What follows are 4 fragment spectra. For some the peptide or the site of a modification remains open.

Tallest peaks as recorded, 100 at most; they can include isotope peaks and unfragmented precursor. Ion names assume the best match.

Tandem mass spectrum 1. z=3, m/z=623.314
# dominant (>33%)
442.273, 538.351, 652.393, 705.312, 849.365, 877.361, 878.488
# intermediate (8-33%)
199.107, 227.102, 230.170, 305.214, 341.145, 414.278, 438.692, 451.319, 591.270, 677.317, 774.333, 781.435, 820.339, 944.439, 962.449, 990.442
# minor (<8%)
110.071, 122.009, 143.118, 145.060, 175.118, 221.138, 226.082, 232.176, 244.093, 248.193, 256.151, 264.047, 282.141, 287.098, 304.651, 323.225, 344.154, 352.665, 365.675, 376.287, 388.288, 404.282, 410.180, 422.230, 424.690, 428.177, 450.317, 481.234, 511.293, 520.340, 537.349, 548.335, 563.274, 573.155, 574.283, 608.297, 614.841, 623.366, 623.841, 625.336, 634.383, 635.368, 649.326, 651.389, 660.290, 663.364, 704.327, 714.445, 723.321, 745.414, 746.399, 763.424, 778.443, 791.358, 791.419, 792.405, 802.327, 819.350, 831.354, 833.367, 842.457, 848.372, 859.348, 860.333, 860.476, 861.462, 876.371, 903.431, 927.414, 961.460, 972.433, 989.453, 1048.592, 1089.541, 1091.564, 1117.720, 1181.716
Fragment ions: 451.319 = y1 +K[+304.2071], 538.351 = y2 +S, 652.393 = y3 +N, 781.435 = y4 +E, 878.488 = y5 +P, 1048.592 = y7 +GI, 442.273 = b1 +[+304.2071]-H, 591.270 = b2 +C[+45.9877], 705.312 = b3 +N, 820.339 = b4 +N[+0.9840], 877.361 = b5 +G, 990.442 = b6 +I, 520.340 = y2-H2O, 634.383 = y3-H2O, 635.368 = y3-NH3, 763.424 = y4-H2O, 860.476 = y5-H2O, 861.462 = y5-NH3, 344.154 = b3-H2O²⁺, 802.327 = b4-H2O, 859.348 = b5-H2O, 860.333 = b5-NH3, 972.433 = b6-H2O, 414.278 = a1, 563.274 = a2, 677.317 = a3, 849.365 = a5, 962.449 = a6, 199.107 = internal PE-CO, 226.082 = internal EN-H2O, 227.102 = internal PE, 244.093 = internal EN, 264.047 = internal C[+45.9877]N, 287.098 = internal NN[+0.9840]G, 341.145 = internal PEN, 428.177 = internal PENS, 110.071 = immonium H, 305.214 = intact tag
Call: [+304.2071]-HC[+45.9877]NN[+0.9840]GIPENSK[+304.2071]
Reliability: fairly high, 85%
Could also be: none in contention

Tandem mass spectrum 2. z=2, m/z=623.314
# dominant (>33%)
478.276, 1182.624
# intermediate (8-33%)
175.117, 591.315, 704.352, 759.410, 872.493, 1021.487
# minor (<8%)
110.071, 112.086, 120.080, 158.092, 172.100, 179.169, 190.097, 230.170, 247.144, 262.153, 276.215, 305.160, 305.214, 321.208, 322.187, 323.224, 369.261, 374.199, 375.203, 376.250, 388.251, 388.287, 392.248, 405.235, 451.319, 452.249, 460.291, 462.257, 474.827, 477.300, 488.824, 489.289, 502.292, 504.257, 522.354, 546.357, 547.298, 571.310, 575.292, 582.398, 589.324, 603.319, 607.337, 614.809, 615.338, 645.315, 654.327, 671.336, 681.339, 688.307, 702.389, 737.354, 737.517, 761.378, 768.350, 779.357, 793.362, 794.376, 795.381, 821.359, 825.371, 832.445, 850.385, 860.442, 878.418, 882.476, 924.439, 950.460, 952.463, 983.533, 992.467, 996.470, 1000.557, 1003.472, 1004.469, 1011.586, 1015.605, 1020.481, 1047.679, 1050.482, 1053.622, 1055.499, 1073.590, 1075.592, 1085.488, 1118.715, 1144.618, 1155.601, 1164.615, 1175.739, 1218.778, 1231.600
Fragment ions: 175.117 = y1 +R, 322.187 = y2 +F, 478.276 = y4 +GV, 737.354 = y7 +GSN(deam), 794.376 = y8 +G, 452.249 = b1 +(tmtpro)-M(ox), 768.350 = b5, 825.371 = b6 +G, 924.439 = b7 +V, 158.092 = y1-NH3, 305.160 = y2-NH3, 502.292 = b3-CH4SO, 589.324 = b4-CH4SO, 704.352 = b5-CH4SO, 761.378 = b6-CH4SO, 860.442 = b7-CH4SO, 591.315 = prec-CH4SO²⁺, 112.086 = immonium R-NH3, 120.080 = immonium F, 305.214 = intact tag
Call: (tmtpro)-M(ox)GGSN(deam)GVFR
Reliability: fairly high, 95%
Could also be: none in contention
Mods: a TMTpro tag on the N-terminus, oxidation on M1 and deamidation on N5

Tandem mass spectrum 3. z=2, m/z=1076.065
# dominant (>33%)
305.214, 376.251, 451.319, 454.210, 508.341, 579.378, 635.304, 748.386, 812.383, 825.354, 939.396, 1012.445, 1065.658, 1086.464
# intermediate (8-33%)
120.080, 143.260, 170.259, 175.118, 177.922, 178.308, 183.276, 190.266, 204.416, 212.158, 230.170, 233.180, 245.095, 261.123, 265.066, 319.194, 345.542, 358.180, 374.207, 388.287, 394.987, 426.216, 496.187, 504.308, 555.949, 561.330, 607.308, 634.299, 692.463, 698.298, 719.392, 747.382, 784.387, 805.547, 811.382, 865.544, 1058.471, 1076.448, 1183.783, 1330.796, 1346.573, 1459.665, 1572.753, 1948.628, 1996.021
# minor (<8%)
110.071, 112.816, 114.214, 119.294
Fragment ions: 451.319 = y1 +K[+304.2071], 508.341 = y2 +G, 579.378 = y3 +A, 692.463 = y4 +I, 805.547 = y5 +L, 1065.658 = y7 +PY, 376.251 = b1 +[+304.2071]-A, 504.308 = b2 +Q, 561.330 = b3 +G, 825.354 = b5 +C[+45.9877]D, 939.396 = b7 +GG, 1086.464 = b8 +F, 1346.573 = b10 +PY, 1459.665 = b11 +L, 1572.753 = b12 +I, 1058.471 = a8, 374.207 = internal PYL, 120.080 = immonium F, 305.214 = intact tag
Call: [+304.2071]-AQGC[+45.9877]DGGFPYLIAGK[+304.2071]
Reliability: fairly high, 90%
Could also be: none in contention

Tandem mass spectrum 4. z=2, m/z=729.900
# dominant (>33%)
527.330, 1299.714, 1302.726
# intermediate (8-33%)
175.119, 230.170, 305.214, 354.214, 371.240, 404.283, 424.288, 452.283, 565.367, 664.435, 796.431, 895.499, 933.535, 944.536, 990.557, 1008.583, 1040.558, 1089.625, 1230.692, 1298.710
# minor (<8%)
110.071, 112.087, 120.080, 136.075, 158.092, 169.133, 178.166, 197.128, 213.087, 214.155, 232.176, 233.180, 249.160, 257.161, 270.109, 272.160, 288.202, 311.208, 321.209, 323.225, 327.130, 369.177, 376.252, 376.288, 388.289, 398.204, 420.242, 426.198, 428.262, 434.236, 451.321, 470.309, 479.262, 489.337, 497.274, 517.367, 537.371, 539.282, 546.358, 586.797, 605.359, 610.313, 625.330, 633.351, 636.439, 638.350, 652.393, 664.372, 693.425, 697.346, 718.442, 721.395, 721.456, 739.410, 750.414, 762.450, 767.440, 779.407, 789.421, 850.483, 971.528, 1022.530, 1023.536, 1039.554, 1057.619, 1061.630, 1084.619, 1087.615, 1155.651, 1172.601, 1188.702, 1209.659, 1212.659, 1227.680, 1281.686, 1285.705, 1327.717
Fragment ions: 175.119 = y1 +R, 288.202 = y2 +I, 762.450 = y6, 1039.554 = y8 +W(kyn)S, 420.242 = b1 +(tmtpro)-D, 610.313 = b2 +W(kyn), 697.346 = b3 +S, 158.092 = y1-NH3, 434.236 = y3-NH3, 1022.530 = y8-NH3, 112.087 = immonium R-NH3, 136.075 = immonium Y, 305.214 = intact tag
Call: (tmtpro)-DW(kyn)SPTLYIR
Reliability: low, 40%
Could also be: none in contention

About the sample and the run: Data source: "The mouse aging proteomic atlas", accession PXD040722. This sample is of Mus musculus origin. Protein digestion was performed with trypsin. Source instrument: Orbitrap Fusion Lumos.